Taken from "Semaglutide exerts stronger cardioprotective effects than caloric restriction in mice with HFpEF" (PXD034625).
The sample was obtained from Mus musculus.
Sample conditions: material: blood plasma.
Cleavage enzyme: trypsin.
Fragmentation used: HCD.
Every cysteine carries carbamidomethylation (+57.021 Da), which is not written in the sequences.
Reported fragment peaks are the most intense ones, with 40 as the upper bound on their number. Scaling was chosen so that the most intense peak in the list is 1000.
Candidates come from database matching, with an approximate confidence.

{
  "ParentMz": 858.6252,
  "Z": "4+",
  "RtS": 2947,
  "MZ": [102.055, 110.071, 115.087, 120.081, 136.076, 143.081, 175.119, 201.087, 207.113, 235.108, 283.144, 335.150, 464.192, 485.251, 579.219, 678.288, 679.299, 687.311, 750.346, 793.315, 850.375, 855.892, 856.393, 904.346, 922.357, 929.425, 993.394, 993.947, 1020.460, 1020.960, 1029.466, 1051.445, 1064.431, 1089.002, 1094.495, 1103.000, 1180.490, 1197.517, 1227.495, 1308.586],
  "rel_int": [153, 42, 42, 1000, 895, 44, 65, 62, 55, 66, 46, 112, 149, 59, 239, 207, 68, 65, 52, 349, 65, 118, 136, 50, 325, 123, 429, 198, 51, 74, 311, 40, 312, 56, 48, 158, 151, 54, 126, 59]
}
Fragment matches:
175.119,y1
335.150,y2
464.192,y3
579.219,y4
678.288,y5
793.315,y6
922.357,y7
993.394,y8
1064.431,y9
1227.495,y10
485.251,b4
687.311,b6
850.375,b7
1051.445,b9
1180.490,b10
1308.586,b11
855.892,b15(2+)
929.425,b16(2+)
993.947,b17(2+)
1029.466,b18(2+)
1103.000,b19(2+)
904.346,y7-18
1020.460,b18-18(2+)
1020.960,b18-17(2+)
1094.495,b19-17(2+)
115.087,internal AA-28
143.081,internal AA
201.087,internal EA
207.113,internal YA-28
235.108,internal YA
102.055,imm. E
110.071,imm. H
120.081,imm. F
136.076,imm. Y
856.393,b15(2+) isotope
Peptide call: VTFHSDYSNEKPFTGFEAFYAAEDVDECR
Posterior probability: 0.99
Mods: only the fixed ones | Elemental formula: C153H211N37O52S | Cleavages seen: 20 of 28 | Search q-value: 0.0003 | Source protein: Mannan-binding lectin serine protease 2 (Masp2, Q91WP0) | Measured neutral mass: 3430.472 Da